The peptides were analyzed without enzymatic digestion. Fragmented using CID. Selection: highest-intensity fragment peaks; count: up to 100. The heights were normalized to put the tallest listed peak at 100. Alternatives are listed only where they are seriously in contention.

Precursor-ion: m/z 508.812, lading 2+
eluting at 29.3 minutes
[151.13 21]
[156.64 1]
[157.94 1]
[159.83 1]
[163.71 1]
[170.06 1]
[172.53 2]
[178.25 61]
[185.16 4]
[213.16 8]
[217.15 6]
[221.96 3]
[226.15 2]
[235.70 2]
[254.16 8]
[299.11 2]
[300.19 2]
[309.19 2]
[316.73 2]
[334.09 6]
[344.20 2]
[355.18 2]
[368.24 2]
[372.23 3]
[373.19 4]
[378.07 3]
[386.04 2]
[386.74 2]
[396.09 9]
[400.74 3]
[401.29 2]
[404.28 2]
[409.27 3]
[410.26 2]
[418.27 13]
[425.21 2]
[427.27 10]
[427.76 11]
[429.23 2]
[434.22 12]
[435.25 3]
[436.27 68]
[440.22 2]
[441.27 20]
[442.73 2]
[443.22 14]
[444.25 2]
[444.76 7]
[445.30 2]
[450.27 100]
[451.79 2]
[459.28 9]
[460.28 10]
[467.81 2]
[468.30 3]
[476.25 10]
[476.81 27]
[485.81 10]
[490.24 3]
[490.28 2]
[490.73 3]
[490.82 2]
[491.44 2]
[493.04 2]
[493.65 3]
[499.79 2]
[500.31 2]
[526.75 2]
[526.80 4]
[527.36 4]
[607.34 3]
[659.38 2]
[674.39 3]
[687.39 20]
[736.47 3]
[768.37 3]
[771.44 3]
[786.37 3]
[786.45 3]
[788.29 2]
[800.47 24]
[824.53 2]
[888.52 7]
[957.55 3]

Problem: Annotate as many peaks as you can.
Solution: y2 217.15, y8 888.52, y8++ 444.76, b2 226.15, b3 373.19, b6 687.39, b6++ 344.20, b7 800.47, b7++ 400.74, b8++ 450.27, y8-CH4SO 824.53, b3-CH4SO 309.19, b3-H2O 355.18, b7-CH4SO 736.47, b8-H2O++ 441.27, p-CH4SO++ 476.81, internal SVL 300.19

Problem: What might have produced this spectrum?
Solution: KPM(+15.99)KSVLVV
Confidence in the match: 99%

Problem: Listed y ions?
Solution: y2 and y8.

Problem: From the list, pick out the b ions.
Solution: b2, b3, b6, b7 and b8.